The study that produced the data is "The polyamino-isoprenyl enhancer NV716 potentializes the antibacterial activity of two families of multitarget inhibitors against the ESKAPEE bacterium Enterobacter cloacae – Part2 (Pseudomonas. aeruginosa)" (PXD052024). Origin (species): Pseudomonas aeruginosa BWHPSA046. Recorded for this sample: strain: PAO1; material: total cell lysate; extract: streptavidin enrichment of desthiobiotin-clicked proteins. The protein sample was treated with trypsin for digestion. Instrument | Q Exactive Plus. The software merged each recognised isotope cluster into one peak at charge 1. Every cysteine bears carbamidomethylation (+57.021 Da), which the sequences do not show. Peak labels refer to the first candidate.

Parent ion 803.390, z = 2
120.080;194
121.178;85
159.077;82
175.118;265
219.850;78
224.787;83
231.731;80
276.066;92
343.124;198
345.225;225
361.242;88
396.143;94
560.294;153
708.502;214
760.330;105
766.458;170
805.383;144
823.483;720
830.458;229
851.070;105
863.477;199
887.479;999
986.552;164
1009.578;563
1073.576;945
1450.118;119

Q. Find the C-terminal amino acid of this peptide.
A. Arginine, symbol R.

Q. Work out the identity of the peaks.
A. y1 175.118, y3 345.225, y7 830.458, y8 887.479, y9 986.552, y10 1073.576, b2 159.077, y7-CH4SO 766.458, y8-CH4SO 823.483, y10-CH4SO 1009.578, internal DC 276.066

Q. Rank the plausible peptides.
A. SADCVSVGPM[Oxidation]LQGLR
Chance of being right: 0.99
Also possible: none found

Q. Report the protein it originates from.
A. Phosphate acetyltransferase (pta, Q9I5A5), residues 658 to 672.

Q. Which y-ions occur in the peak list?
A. y1, y3, y7, y8, y9 and y10.